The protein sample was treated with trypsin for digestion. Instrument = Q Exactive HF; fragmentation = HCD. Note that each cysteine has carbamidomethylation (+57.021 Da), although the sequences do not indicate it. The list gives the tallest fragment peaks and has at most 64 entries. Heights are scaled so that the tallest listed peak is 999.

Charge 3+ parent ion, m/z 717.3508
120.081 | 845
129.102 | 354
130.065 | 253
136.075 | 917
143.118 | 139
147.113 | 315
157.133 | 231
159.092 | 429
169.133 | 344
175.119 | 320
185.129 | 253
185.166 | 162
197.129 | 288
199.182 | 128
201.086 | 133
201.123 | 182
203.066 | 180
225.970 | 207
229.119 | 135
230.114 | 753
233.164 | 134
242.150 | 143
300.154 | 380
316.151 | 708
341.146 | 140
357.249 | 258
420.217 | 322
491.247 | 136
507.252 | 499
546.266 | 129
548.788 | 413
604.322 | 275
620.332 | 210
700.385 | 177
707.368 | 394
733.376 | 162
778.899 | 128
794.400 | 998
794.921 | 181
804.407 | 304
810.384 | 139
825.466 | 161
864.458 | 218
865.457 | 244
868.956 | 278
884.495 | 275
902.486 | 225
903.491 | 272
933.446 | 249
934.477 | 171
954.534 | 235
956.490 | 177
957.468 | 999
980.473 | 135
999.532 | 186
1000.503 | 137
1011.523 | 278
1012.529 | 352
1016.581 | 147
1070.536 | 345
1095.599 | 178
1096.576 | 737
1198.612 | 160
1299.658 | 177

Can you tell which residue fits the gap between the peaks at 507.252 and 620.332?
They sit 113.080 apart, and that matches leucine or isoleucine (L/I) (residue mass 113.084).

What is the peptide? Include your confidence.
SDLVSYWTQIYSSLSSGTR - secure, 99%

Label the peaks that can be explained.
m/z 136.075: imm Y
m/z 159.092: imm W
m/z 175.119: y1
m/z 203.066: b2
m/z 316.151: b3
m/z 420.217: y4
m/z 507.252: y5
m/z 620.332: y6
m/z 707.368: y7
m/z 794.400: y8
m/z 957.468: y9
m/z 1070.536: y10
m/z 1198.612: y11
m/z 1299.658: y12

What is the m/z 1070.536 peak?
m/z 1070.536 = y10; the last 10 residues (IYSSLSSGTR), charge 1+.

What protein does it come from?
Bile salt-activated lipase (SMAX5B_015237, A0A2U9BU52), residues 497 to 515; the same sequence is also encoded elsewhere (other genes: 2).